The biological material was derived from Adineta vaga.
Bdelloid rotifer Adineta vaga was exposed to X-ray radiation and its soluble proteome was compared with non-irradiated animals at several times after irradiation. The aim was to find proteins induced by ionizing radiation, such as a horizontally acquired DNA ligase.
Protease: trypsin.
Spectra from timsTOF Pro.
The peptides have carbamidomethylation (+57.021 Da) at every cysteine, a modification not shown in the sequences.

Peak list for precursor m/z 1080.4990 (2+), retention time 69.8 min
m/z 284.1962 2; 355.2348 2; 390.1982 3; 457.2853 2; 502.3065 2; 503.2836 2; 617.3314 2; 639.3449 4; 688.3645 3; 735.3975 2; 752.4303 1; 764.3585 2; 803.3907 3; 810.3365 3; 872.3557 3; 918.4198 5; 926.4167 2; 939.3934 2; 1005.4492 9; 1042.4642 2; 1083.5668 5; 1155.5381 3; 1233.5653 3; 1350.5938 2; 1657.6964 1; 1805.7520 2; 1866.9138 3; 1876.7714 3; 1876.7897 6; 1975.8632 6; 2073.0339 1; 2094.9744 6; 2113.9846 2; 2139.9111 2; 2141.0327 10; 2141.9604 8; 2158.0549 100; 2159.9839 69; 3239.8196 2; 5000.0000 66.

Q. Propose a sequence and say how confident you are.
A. LAVAFDM[+15.9949]YDISDDGQIDQK (prob. 99%)

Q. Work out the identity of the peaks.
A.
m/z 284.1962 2 b3; 355.2348 2 b4; 390.1982 3 y3; 457.2853 2 ?; 502.3065 2 b5; 503.2836 2 y4; 617.3314 2 b6; 639.3449 4 ?; 688.3645 3 y6; 735.3975 2 ?; 752.4303 1 ?; 764.3585 2 b7; 803.3907 3 y7; 810.3365 3 ?; 872.3557 3 ?; 918.4198 5 y8; 926.4167 2 ?; 939.3934 2 ?; 1005.4492 9 y9; 1042.4642 2 b9; 1083.5668 5 ?; 1155.5381 3 b10; 1233.5653 3 y11; 1350.5938 2 ?; 1657.6964 1 b15; 1805.7520 2 y15; 1866.9138 3 ?; 1876.7714 3 ?; 1876.7897 6 y16; 1975.8632 6 y17; 2073.0339 1 ?; 2094.9744 6 ?; 2113.9846 2 ?; 2139.9111 2 ?; 2141.0327 10 ?; 2141.9604 8 ?; 2158.0549 100 ?; 2159.9839 69 prec; 3239.8196 2 ?; 5000.0000 66 ?.

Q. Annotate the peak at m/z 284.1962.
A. m/z 284.1962 corresponds to b3, i.e. the first 3 residues (LAV), charge 1+.

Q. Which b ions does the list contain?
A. b3, b4, b5, b6, b7, b9, b10 and b15.